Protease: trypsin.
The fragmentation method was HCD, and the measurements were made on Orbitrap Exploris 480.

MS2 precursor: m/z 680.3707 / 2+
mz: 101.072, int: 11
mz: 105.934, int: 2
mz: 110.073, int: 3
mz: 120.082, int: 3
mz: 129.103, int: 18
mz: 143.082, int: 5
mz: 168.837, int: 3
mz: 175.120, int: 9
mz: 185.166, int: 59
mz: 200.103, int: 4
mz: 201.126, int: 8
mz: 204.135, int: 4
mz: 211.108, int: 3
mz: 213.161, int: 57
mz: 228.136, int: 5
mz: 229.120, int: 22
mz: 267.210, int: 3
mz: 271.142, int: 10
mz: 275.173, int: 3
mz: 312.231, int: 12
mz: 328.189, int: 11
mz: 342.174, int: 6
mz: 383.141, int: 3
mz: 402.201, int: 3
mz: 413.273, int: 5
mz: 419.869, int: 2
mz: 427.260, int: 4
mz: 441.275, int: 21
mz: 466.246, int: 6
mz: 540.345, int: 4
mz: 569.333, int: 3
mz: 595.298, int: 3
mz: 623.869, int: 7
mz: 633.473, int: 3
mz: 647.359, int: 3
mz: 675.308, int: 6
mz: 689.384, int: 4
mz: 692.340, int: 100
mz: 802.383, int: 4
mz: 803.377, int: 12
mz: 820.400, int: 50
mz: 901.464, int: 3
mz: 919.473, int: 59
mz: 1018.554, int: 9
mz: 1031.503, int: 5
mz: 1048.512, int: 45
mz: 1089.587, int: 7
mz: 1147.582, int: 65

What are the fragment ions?
imm. Q 101.072, y1 175.120, a2 185.166, internal VE-CO 201.126, internal VE-H2O 211.108, b2 213.161, internal VQ 228.136, internal VE 229.120, b3 312.231, internal VEV 328.189, b4 441.275, y3 466.246, b5 540.345, y5-NH3 675.308, y5 692.340, y6-H2O 802.383, y6-NH3 803.377, y6 820.400, y7-H2O 901.464, y7 919.473, y8 1048.512, y9 1147.582

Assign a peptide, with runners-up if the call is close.
VIVEVQPEYQR (near certain)

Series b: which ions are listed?
b2, b3, b4 and b5.

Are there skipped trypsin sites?
None were missed.